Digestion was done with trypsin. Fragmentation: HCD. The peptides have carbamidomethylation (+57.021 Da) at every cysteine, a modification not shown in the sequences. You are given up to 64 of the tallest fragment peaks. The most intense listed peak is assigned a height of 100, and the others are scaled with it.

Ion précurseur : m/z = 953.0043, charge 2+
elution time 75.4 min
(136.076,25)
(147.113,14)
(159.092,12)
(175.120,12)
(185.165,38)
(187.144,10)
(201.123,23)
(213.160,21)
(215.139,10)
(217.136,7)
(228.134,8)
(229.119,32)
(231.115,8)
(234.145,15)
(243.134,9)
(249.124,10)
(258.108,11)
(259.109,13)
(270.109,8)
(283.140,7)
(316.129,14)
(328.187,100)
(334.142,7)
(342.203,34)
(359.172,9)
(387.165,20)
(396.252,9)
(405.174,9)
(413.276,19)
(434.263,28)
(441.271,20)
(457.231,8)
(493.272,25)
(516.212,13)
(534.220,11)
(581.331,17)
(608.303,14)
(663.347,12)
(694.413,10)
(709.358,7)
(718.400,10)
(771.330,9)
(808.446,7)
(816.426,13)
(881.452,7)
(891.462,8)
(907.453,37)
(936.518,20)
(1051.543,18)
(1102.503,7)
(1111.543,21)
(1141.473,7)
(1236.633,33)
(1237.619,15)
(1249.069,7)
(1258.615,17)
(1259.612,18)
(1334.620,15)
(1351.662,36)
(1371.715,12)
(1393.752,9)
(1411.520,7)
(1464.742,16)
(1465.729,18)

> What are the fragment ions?
147.11  y1
234.15  y2
434.26  y4
581.33  y5
694.41  y6
936.52  y9
1051.54  y10
1236.63  y12
1351.66  y13
1464.74  y14
213.16  b2
328.19  b3
441.27  b4
1334.62  y13-NH3
185.17  a2
413.28  a4
342.20  internal-IDL
457.23  internal-DLLD

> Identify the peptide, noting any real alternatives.
VIDLLDGQDGANLFSLSK
Confidence in the match: high, 99%

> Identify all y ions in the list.
y1, y2, y4, y5, y6, y9, y10, y12, y13 and y14.